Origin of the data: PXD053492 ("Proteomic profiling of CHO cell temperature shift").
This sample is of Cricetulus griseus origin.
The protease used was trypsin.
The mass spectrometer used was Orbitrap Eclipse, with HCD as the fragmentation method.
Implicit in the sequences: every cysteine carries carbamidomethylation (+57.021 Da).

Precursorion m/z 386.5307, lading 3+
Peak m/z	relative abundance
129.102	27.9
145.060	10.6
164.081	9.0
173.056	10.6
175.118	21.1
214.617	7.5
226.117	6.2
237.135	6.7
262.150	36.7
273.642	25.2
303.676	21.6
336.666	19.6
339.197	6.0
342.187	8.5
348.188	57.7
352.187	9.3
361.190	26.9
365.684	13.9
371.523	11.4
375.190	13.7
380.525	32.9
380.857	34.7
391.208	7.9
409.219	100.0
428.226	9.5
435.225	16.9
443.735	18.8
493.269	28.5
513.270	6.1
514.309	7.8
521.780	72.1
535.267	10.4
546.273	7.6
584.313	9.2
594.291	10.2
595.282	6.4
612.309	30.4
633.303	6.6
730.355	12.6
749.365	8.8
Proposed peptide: N[Deamidated]GVRPSHFSR [0.99]
Formula: C49H76N18O15 | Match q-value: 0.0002 | Organism: Cricetulus griseus
Fragment annotation: a2 = 145.060 | b2 = 173.056 | y1 = 175.118 | b4 2+ = 214.617 | y2 = 262.150 | y4 2+ = 273.642 | y9 3+ = 348.188 | y6 2+ = 365.684 | b7 2+ = 375.190 | parent-H2O 3+ = 380.525 | parent-NH3 3+ = 380.857 | y3-H2O = 391.208 | y3 = 409.219 | b4 = 428.226 | y7-NH3 2+ = 435.225 | y7 2+ = 443.735 | y8 2+ = 493.269 | y9-NH3 2+ = 513.270 | y9 2+ = 521.780 | y4 = 546.273 | a6 = 584.313 | b6-H2O = 594.291 | b6-NH3 = 595.282 | b6 = 612.309 | y5 = 633.303 | y6 = 730.355 | b7 = 749.365